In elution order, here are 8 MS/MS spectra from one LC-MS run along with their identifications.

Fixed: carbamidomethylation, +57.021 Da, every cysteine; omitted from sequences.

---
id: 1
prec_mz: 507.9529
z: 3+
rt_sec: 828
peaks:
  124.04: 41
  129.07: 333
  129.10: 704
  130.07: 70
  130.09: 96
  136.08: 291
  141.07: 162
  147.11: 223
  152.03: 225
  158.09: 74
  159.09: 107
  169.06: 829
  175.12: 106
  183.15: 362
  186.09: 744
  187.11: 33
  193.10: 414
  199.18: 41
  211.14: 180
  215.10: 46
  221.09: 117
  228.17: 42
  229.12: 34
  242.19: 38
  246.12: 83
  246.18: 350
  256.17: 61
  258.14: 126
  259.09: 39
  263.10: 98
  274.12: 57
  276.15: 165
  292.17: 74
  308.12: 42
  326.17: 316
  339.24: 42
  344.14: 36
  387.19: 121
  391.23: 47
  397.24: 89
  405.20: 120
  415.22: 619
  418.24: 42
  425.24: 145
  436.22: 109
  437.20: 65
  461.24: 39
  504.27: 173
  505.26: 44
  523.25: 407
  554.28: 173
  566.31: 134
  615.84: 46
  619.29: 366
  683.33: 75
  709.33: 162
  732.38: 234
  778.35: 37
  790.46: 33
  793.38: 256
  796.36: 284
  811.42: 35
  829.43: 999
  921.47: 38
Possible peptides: {"YKVPLKPYDKDR": 0.90}
Annotated peaks:
y(1): 175.12
y(3): 418.24
y(6): 793.38
y(7): 921.47
y(7)^2: 461.24
y(9)^2: 566.31
y(10)^2: 615.84
b(2): 292.17
b(3): 391.23
y(1)-NH3: 158.09
imm Y: 136.08

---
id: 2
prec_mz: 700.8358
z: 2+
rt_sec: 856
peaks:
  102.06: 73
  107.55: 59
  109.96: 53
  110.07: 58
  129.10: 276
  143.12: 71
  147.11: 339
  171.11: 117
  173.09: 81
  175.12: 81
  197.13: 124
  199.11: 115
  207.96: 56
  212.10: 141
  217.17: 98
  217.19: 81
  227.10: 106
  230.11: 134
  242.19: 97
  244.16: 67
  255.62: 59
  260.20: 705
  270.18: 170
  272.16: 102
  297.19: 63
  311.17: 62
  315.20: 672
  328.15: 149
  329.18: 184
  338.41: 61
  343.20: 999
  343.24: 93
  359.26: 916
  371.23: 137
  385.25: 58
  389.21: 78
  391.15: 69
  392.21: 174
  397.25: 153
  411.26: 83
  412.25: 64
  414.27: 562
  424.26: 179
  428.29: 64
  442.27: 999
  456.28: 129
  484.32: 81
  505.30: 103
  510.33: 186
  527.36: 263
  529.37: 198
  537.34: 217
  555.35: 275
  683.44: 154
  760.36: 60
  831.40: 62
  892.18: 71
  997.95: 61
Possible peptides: {"TPEIEAAANDAGNK": 0.90}
Annotated peaks:
y(1): 147.11
y(4): 389.21
y(8): 760.36
y(9): 831.40
b(2): 199.11
b(3): 328.15
y(1)-H2O: 129.10
a(2): 171.11
imm E: 102.06

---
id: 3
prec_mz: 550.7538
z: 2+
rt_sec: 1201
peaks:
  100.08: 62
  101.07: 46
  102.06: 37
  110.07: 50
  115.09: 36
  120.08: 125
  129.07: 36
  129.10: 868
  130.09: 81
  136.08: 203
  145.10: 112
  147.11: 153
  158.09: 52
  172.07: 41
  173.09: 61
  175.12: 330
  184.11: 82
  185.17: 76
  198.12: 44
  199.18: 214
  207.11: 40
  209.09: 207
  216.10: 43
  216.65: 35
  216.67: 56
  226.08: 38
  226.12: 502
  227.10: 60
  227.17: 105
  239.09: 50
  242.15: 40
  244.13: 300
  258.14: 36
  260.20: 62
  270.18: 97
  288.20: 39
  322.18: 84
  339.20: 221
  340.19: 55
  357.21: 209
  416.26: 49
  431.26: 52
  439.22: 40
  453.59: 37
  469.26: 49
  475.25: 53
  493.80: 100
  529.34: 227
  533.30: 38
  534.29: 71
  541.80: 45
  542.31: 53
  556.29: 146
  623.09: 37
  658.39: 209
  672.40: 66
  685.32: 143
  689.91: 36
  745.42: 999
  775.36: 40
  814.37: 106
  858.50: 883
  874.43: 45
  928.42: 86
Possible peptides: {"ATNEESFFR": 0.90}
Annotated peaks:
y(1): 175.12
y(3): 469.26
y(4): 556.29
y(5): 685.32
y(6): 814.37
y(7): 928.42
b(2): 173.09
y(1)-NH3: 158.09
a(2): 145.10
imm E: 102.06
imm F: 120.08

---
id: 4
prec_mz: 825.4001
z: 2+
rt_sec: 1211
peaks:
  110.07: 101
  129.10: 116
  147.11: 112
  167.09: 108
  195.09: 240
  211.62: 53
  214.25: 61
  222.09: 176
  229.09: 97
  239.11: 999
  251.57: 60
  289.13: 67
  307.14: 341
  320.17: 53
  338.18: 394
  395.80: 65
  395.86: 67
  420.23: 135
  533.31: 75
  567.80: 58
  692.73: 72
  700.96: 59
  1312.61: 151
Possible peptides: {"THVSNNEYTALLCK": 0.90}
Annotated peaks:
y(1): 147.11
y(2): 307.14
y(3): 420.23
y(4): 533.31
y(11): 1312.61
b(2): 239.11
b(3): 338.18
y(1)-H2O: 129.10
y(2)-H2O: 289.13
b(3)-H2O: 320.17
int. NN: 229.09
imm H: 110.07

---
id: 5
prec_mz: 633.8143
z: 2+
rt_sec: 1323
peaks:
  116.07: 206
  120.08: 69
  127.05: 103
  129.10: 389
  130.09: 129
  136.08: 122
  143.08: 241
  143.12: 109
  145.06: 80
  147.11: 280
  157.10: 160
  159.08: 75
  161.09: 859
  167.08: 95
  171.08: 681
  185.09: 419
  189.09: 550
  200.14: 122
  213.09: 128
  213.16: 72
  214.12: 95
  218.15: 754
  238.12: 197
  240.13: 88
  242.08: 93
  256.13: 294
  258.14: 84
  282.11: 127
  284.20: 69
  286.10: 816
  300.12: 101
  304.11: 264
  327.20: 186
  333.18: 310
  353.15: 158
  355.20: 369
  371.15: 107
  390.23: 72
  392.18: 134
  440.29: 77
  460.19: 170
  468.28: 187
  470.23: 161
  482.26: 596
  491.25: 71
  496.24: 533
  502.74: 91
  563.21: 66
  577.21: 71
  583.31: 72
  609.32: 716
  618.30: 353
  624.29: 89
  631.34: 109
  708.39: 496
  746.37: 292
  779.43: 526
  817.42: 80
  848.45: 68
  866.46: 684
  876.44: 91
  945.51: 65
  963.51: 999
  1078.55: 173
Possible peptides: {"TSDPSAVLYDAK": 0.99}
Annotated peaks:
y(1): 147.11
y(2): 218.15
y(3): 333.18
y(4): 496.24
y(5): 609.32
y(6): 708.39
y(7): 779.43
y(8): 866.46
y(9): 963.51
y(9)^2: 482.26
b(2): 189.09
b(3): 304.11
y(1)-H2O: 129.10
y(1)-NH3: 130.09
y(2)-H2O: 200.14
y(8)-H2O: 848.45
y(9)-H2O: 945.51
b(2)-H2O: 171.08
b(3)-H2O: 286.10
a(2): 161.09
int. PS-CO: 157.10
int. SA: 159.08
int. PS-H2O: 167.08
int. PS: 185.09
int. DP: 213.09
int. VL: 213.16
int. PSA-H2O: 238.12
int. SAV-H2O: 240.13
int. PSA: 256.13
int. SAV: 258.14
int. SDP-H2O: 282.11
int. AVL: 284.20
int. SDP: 300.12
int. PSAV: 355.20
int. DPSA: 371.15
int. LYD: 392.18
int. PSAVL: 468.28
int. VLYD: 491.25
int. PSAVLY: 631.34
imm Y: 136.08

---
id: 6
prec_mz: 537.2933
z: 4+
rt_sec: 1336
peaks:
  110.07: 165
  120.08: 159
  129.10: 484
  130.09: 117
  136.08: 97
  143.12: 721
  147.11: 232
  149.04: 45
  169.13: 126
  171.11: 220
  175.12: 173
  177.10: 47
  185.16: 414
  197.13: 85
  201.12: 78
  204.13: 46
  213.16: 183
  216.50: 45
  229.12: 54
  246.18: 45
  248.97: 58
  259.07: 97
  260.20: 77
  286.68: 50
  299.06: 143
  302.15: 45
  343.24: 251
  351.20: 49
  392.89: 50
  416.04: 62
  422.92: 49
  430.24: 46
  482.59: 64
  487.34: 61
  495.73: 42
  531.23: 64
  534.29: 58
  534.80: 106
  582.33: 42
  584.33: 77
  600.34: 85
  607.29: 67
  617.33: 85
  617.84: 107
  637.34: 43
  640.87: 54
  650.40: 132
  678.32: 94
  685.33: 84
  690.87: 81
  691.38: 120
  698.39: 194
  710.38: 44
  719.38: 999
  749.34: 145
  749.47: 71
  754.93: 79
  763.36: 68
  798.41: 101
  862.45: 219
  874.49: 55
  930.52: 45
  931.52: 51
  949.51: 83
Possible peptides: {"GIKPGFTPVM(ox)DLGSHHIPVK": 0.90}
Annotated peaks:
y(1): 147.11
y(2): 246.18
y(3): 343.24
y(8): 874.49
y(13)^3: 482.59
b(2): 171.11
b(6): 600.34
b(7)^2: 351.20
y(1)-H2O: 129.10
y(1)-NH3: 130.09
b(6)-H2O: 582.33
a(2): 143.12
int. PGF: 302.15
int. KPGF: 430.24
imm H: 110.07
imm F: 120.08

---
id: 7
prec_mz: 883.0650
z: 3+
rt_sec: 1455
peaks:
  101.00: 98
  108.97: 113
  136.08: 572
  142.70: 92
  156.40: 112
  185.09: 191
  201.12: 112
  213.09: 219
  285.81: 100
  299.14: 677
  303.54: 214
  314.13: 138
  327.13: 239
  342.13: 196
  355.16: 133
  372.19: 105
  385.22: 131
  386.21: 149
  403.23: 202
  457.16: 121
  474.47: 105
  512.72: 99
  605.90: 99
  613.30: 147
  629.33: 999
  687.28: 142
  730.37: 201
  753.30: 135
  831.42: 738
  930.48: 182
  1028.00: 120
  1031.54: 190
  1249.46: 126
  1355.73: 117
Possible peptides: {"YYPDEDGASVSTTETTVTTPEQQK": 0.90}
Annotated peaks:
y(3): 403.23
y(5): 629.33
y(6): 730.37
y(7): 831.42
y(8): 930.48
y(9): 1031.54
b(2): 327.13
y(3)-H2O: 385.22
y(3)-NH3: 386.21
a(2): 299.14
int. PD-CO: 185.09
int. TV: 201.12
int. PD: 213.09
int. PDE: 342.13
int. PEQ: 355.16
int. PDED: 457.16
imm Y: 136.08

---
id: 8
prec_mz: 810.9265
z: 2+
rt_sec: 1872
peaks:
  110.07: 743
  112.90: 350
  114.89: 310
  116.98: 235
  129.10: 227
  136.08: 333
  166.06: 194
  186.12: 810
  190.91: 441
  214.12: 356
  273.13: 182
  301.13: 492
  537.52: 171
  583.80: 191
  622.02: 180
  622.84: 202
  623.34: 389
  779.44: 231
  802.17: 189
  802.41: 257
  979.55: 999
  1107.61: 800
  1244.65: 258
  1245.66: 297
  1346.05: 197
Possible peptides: {"NVYHQSLINLYTR": 0.90}
Annotated peaks:
y(6): 779.44
y(8): 979.55
y(9): 1107.61
y(10)^2: 622.84
b(2): 214.12
a(2): 186.12
precursor-NH3^2: 802.41
int. YH-CO: 273.13
int. YH: 301.13
imm H: 110.07
imm Y: 136.08

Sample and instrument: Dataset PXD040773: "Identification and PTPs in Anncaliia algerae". The analysed material came from Anncaliia algerae. Spores germinated 2 h at 20 °C; polar tubes sonicated and purified by centrifugation; proteins extracted (total SDS/DTT, SDS, or sequential SDS then DTT), trypsin digested; nano-LC C18, Q Exactive HF-X, data-dependent acquisition, Mascot search. Experimental condition: material: purified polar tubes from germinated spores; extract: 2.5% SDS extract. Peptides were produced with trypsin as the protease. Precursors were fragmented using HCD.